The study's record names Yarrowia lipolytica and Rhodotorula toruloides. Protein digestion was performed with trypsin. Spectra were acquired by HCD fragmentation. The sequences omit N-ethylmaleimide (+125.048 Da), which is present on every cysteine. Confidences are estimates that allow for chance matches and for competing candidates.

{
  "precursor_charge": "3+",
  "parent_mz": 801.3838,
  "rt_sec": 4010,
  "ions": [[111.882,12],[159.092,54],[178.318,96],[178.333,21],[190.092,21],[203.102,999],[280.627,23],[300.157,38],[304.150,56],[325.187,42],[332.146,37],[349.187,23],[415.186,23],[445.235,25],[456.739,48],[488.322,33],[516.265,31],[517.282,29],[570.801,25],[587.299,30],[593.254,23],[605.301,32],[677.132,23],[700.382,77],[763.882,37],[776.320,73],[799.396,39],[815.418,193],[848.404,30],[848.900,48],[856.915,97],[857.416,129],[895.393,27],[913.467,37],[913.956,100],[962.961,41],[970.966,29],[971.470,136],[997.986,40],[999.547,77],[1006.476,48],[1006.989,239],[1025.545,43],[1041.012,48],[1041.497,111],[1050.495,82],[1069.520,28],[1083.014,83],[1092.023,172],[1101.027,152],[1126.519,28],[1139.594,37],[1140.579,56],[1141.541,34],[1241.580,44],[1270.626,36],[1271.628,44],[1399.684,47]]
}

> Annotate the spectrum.
203.102 = y2 +PS, 304.150 = y3 +T, 332.146 = b3 +GHH, 445.235 = b4 +I, 516.265 = b5 +A, 587.299 = b6 +A, 700.382 = b7 +L, 815.418 = b8 +D, 456.739 = b9^2 +P, 1025.545 = b10 +L, 1139.594 = b11 +N, 1270.626 = b12 +M, 763.882 = b14^2 +QQ, 799.396 = b15^2 +A, 856.915 = b16^2 +D, 913.467 = b17^2 +L, 970.966 = b18^2 +D, 1006.476 = b19^2 +A, 848.404 = b16-NH3^2, 997.986 = b19-NH3^2, 1041.012 = b20-H2O^2, 1041.497 = b20-NH3^2, 1092.023 = b21-NH3^2, 300.157 = internal ALD, 325.187 = internal PLN, 848.900 = b16-NH3^2 13C, 857.416 = b16^2 13C, 1271.628 = b12 13C

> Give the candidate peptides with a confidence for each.
GHHIAALDPLNMQQADLDASTPS
Chance of being right: 0.99

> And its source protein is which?
2-oxoglutarate dehydrogenase, mitochondrial (FGENESH: predicted gene_11.277, A0A0K3CN74, Rhodotorula toruloides), residues 250 to 272 (not unique: other genes encoding it, 1).